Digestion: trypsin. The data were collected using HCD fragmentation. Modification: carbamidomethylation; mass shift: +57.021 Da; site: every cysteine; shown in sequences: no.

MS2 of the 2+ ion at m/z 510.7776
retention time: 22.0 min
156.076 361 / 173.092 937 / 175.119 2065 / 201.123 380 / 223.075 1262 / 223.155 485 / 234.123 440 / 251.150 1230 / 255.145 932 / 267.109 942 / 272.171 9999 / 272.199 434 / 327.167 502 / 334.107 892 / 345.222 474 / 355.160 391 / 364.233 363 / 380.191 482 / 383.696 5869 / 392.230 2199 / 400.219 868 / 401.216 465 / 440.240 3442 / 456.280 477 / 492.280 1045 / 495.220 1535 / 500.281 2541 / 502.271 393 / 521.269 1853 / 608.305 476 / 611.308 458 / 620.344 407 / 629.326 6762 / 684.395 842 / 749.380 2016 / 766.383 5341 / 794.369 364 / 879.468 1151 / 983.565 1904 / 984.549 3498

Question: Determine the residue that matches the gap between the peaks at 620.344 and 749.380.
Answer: Peak-to-peak difference 129.036; matches glutamate (E), residue mass 129.043.

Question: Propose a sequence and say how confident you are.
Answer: [+42.0106]-VLHEVEPR, probability 99%

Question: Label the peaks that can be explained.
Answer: {"y1": 175.119, "y2": 272.171, "y3": 401.216, "y4": 500.281, "y5": 629.326, "y6": 766.383, "y6++": 383.696, "y7": 879.468, "y7++": 440.240, "b3": 392.230, "b4": 521.269, "b5": 620.344, "b6": 749.380, "y2-NH3": 255.145, "y5-H2O": 611.308, "a3": 364.233, "p-NH3++": 502.271, "internal-LH-CO": 223.155, "internal-LH": 251.150, "internal-HE": 267.109, "internal-LHE": 380.191, "internal-HEVE": 495.220}

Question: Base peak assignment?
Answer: The ion observed at m/z 272.171 is y2. It represents the last 2 residues (PR), charge 1+.

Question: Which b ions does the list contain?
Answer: b3, b4, b5 and b6.